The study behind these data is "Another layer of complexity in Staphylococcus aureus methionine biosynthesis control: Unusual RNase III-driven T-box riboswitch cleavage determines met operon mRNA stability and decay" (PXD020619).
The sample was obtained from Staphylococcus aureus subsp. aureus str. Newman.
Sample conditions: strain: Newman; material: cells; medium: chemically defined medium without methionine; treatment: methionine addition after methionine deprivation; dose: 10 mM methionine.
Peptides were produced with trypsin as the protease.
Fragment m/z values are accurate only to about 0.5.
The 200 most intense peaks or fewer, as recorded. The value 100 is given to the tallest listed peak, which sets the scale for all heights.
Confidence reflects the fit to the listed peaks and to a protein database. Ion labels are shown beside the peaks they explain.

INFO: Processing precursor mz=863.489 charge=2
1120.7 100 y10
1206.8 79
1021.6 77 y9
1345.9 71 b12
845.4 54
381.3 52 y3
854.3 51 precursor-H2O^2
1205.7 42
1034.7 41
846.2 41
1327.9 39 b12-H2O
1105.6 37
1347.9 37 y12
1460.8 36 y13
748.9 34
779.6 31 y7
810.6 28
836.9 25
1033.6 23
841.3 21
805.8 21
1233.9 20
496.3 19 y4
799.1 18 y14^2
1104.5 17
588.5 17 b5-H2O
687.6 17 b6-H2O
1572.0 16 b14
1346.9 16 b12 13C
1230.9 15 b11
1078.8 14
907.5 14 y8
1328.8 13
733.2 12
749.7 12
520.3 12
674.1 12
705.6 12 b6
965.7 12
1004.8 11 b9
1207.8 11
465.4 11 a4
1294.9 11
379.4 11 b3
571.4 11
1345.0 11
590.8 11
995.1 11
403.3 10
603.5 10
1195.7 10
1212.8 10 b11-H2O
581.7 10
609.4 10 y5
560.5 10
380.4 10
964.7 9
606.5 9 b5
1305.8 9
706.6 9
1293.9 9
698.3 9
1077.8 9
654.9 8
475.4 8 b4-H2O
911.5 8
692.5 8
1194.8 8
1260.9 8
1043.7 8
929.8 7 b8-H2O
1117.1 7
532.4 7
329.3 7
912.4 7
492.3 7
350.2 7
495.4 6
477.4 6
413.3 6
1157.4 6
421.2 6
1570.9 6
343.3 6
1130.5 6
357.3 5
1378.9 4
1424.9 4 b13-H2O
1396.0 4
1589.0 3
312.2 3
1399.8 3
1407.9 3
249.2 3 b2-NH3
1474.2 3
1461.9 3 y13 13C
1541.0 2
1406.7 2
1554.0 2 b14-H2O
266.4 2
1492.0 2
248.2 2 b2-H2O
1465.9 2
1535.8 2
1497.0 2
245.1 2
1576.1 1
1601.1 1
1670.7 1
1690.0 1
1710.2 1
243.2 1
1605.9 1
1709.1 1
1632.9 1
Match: EK[Label:13C(6)15N(2)]LNIVNQGLLDPEK[Label:13C(6)15N(2)]
Estimated confidence: 0.99
Mods: a heavy SILAC label on K2 and a heavy SILAC label on K15 | Calculated mass: 1724.9643 Da | Matched intensity: 44% | Bonds covered: 12 of 14 | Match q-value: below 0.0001 | Protein's organism: Staphylococcus aureus | Order not shown by the fragments: N4-I5, P13-E14